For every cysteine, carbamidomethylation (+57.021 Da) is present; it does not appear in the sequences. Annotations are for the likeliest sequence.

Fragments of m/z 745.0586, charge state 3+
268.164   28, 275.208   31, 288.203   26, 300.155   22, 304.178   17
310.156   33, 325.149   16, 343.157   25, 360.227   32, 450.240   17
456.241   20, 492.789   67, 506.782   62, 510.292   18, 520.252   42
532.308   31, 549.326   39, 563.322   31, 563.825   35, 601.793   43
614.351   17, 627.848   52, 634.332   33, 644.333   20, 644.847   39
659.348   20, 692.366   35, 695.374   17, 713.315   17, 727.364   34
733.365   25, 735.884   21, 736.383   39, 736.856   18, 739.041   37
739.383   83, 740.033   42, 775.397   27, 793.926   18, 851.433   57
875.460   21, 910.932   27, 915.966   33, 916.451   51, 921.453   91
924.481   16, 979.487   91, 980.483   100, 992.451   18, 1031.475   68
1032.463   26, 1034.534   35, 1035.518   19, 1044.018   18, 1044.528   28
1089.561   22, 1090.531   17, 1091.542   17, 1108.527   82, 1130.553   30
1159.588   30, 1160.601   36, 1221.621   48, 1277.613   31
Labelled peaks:
  275.21 y2+
  532.31 y4+
  775.40 y6+
  979.49 y8+
  1108.53 y9+
  1221.62 y10+
  304.18 b2+
  520.25 b4+
  450.24 b8++
  506.78 b9++
  563.32 b10++
  627.85 b11++
  793.93 b14++
  851.43 b15++
  915.97 b16++
  1044.02 b18++
  1090.53 y9-H2O+
  659.35 y11-NH3++
  735.88 y13-H2O++
  736.38 y13-NH3++
  1034.53 y18-H2O++
  300.16 b5-H2O++
  1035.52 b18-NH3++
  739.38 prec-NH3+++
  268.16 PGI internal
  510.29 PGILE internal
  563.83 b10++ iso1
  980.48 y8+ iso1
  1044.53 b18++ iso1
  1091.54 y9-H2O+ iso1
Top candidate: FRDTPKPGILEGFQDEQKK
Estimated confidence: very high, 99%
Also possible: none found
Theoretical neutral mass: 2232.1539 Da; Backbone bonds with an ion: 12 of 18; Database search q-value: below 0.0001; Measured neutral mass: 2232.154 Da; Stretches of unproven order: F1-R2, D3-T4, P5-G8, G12-F13

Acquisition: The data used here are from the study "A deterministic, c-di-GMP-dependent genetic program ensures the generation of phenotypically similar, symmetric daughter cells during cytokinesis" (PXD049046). Material from Myxococcus xanthus was analysed. Digestion enzyme: trypsin. The measurements used Orbitrap Exploris 480 as the mass spectrometer and HCD for fragmentation.